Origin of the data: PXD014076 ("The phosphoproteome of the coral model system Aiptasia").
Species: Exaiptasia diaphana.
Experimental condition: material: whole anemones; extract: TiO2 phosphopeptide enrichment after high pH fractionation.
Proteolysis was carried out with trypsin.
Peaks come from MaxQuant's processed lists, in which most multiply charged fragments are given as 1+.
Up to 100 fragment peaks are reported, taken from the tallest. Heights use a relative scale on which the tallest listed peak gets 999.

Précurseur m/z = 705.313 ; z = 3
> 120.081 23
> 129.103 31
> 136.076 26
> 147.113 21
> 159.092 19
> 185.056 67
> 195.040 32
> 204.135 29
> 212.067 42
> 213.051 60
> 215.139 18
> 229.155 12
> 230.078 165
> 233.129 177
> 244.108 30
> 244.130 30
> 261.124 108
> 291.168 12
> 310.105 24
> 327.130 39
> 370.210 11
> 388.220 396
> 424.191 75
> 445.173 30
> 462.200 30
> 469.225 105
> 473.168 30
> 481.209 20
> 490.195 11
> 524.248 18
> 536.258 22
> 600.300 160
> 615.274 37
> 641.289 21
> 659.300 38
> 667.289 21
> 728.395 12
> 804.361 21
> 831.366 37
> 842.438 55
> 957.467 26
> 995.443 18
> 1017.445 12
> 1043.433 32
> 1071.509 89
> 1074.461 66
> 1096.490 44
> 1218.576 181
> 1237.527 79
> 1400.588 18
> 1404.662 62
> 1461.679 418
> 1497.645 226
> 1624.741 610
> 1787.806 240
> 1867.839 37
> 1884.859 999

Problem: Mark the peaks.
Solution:
- y1 +K, 147.113
- y2 +G, 204.135
- y3 +S, 291.168
- y4 +P, 388.220
- y6 +PD, 600.300
- y7 +K, 728.395
- y8 +N, 842.438
- y9 +D, 957.467
- y10 +N, 1071.509
- y10^2+, 536.258
- y11 +F, 1218.576
- y12 +W, 1404.662
- y13 +G, 1461.679
- y14 +Y, 1624.741
- y15 +Y, 1787.806
- y16 +P, 1884.859
- b2 +DN, 230.078
- b3 +P, 327.130
- b4 +Y, 490.195
- b8, 1043.433
- y1-H2O, 129.103
- y4-H2O, 370.210
- y14-NH3^2+, 804.361
- y16-NH3, 1867.839
- b2-H2O, 212.067
- b2-NH3, 213.051
- b3-NH3, 310.105
- b4-NH3, 473.168
- a4, 462.200
- PY-CO internal, 233.129
- GW internal, 244.108
- PY internal, 261.124
- PYY internal, 424.191
- PYYG internal, 481.209
- PYYGW internal, 667.289
- immonium F, 120.081
- immonium Y, 136.076
- immonium W, 159.092

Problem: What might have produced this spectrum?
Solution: DNPYYGWFNDNKPDPSGK (high)

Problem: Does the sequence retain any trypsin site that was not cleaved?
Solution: Missed sites: 0.